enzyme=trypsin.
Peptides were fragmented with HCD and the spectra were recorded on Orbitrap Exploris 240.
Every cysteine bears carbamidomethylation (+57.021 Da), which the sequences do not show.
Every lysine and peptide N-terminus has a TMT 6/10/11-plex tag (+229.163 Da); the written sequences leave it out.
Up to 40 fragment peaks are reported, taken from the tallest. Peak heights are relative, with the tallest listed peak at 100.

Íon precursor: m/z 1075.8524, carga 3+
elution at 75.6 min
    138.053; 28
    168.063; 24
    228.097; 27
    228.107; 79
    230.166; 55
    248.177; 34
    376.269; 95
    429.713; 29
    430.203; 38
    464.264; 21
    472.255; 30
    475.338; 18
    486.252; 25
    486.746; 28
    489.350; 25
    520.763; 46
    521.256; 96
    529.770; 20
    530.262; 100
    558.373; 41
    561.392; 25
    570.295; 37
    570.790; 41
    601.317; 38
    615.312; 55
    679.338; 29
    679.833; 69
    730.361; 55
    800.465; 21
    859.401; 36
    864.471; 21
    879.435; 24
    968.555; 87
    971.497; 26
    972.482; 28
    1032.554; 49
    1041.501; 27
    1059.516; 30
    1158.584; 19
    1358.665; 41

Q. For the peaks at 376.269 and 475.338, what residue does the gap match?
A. That is a gap of 99.069, so it matches valine (V) (residue mass 99.068).

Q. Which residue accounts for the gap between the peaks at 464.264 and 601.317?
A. Measured gap 137.053 versus residue mass 137.059: a match to histidine (H).

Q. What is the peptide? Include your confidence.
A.
  AYHEQ[+0.9840]LSVAEITNACFEPANQM[+15.9949]VK	confident

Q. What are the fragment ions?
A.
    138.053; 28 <?>
    168.063; 24 <?>
    228.097; 27 <?>
    228.107; 79 <?>
    230.166; 55 <whole tag>
    248.177; 34 <?>
    376.269; 95 <y1>
    429.713; 29 <?>
    430.203; 38 <b5++>
    464.264; 21 <b2>
    472.255; 30 <?>
    475.338; 18 <y2>
    486.252; 25 <?>
    486.746; 28 <b6++>
    489.350; 25 <?>
    520.763; 46 <?>
    521.256; 96 <b7-H2O++>
    529.770; 20 <?>
    530.262; 100 <b7++>
    558.373; 41 <y3-CH4SO>
    561.392; 25 <?>
    570.295; 37 <?>
    570.790; 41 <b8-H2O++>
    601.317; 38 <b3>
    615.312; 55 <b9++>
    679.338; 29 <?>
    679.833; 69 <b10++>
    730.361; 55 <b4>
    800.465; 21 <?>
    859.401; 36 <b5>
    864.471; 21 <y5>
    879.435; 24 <b14++>
    968.555; 87 <y7-CH4SO>
    971.497; 26 <?>
    972.482; 28 <b6>
    1032.554; 49 <y7>
    1041.501; 27 <b7-H2O>
    1059.516; 30 <b7>
    1158.584; 19 <b8>
    1358.665; 41 <b10>

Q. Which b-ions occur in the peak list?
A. b2, b3, b4, b5, b6, b7, b8, b9, b10 and b14.

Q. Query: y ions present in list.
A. y1, y2, y5 and y7.

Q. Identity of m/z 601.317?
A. The peak at m/z 601.317 is b3: the first 3 residues (AYH), charge 1+.